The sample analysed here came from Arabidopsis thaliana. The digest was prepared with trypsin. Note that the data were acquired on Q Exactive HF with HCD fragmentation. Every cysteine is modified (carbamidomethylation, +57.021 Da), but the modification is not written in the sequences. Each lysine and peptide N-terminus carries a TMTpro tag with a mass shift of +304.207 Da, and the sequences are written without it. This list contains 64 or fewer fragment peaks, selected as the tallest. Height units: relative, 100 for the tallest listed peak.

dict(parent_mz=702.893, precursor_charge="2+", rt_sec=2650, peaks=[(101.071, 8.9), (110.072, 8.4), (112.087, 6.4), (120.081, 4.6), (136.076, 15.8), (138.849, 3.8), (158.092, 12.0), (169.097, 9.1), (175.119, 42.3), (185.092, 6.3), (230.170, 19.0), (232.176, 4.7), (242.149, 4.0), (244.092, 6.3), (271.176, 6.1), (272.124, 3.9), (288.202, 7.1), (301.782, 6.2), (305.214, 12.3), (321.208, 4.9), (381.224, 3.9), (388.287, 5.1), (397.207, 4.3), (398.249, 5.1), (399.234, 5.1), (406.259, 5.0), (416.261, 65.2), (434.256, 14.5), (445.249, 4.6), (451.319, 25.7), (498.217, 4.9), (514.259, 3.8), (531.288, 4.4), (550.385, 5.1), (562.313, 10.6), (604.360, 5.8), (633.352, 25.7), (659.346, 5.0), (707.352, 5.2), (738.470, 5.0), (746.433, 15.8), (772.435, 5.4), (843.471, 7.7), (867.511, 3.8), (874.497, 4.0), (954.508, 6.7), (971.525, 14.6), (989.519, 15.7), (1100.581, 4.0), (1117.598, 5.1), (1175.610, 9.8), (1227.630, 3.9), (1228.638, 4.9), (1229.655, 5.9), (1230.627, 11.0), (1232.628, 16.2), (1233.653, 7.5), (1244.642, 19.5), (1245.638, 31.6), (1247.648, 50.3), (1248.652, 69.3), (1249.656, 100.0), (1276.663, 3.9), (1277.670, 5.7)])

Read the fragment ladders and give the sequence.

Given a precursor m/z of 702.893 and a charge of 2+, the neutral mass equals 1403.771 Da.

Here is the y series, read from the C-terminus and starting from water plus a proton (19.018):
y1 175.119: +156.101 = R
y2 288.202: +113.083 = L/I
y3 416.261: +128.059 = Q
y4 531.288: +115.027 = D
y5 659.346: +128.058 = Q
y6 772.435: +113.089 = L/I
y7 843.471: +71.036 = A
y8 971.525: +128.054 = Q
From: last y ion; to: whole peptide (MH+); difference: 433.25 = E with the terminal +304.21

We read the b series from the N-terminus, starting from a proton (1.007):
b1 434.256: +433.249 = E with the terminal +304.21
b2 562.313: +128.057 = Q
b3 633.352: +71.039 = A
b4 746.433: +113.081 = L/I
b5 874.497: +128.064 = Q
b6 989.519: +115.022 = D
Between the last b ion and the whole peptide (MH+ - H2O): 397.25 = residues left unassigned

The matched peptide is EQALQDQLR, calculated mass 1403.769 Da. These steps cannot tell L from I.

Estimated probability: 0.99
Fragment ions:
* 101.071 = Imm-Q
* 112.087 = Imm-R-NH3
* 158.092 = y1-NH3
* 175.119 = y1
* 271.176 = y2-NH3
* 288.202 = y2
* 305.214 = tag ion
* 398.249 = y3-H2O
* 399.234 = y3-NH3
* 406.259 = a1
* 416.261 = y3
* 434.256 = b1
* 514.259 = y4-NH3
* 531.288 = y4
* 562.313 = b2
* 633.352 = b3
* 659.346 = y5
* 746.433 = b4
* 772.435 = y6
* 843.471 = y7
* 874.497 = b5
* 954.508 = y8-NH3
* 971.525 = y8
* 989.519 = b6